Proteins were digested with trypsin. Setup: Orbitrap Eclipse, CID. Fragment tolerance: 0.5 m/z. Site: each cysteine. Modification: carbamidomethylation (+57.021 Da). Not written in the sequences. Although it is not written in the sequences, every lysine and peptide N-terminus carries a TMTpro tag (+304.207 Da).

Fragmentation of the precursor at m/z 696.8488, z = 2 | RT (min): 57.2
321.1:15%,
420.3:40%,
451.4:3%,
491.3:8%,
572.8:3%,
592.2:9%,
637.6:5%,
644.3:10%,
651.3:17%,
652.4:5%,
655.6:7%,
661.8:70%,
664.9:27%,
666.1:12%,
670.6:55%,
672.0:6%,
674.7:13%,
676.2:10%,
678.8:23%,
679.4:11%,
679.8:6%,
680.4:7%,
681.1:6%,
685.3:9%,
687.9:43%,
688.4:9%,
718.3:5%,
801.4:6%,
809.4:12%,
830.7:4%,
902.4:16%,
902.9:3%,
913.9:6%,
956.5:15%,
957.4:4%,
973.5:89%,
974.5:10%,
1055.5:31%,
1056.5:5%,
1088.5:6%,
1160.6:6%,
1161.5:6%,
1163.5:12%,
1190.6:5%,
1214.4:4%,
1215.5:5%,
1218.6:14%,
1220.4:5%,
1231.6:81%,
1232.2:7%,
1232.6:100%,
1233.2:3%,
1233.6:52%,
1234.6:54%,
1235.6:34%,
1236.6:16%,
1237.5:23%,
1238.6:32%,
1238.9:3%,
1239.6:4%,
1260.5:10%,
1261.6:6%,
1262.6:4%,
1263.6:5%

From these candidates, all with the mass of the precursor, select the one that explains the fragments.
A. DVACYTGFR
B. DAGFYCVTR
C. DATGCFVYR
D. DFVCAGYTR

Choice C (DATGCFVYR).

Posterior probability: 99%
Identified fragments:
* 321.1 = y(2)-NH3
* 420.3 = b(1)
* 491.3 = b(2)
* 687.9 = precursor-H2O++
* 801.4 = y(6)
* 809.4 = b(5)
* 902.4 = y(7)
* 956.5 = b(6)
* 957.4 = b(6) M+1
* 973.5 = y(8)
* 974.5 = y(8) M+1
* 1055.5 = b(7)
* 1056.5 = b(7) M+1
* 1190.6 = a(8)
* 1218.6 = b(8)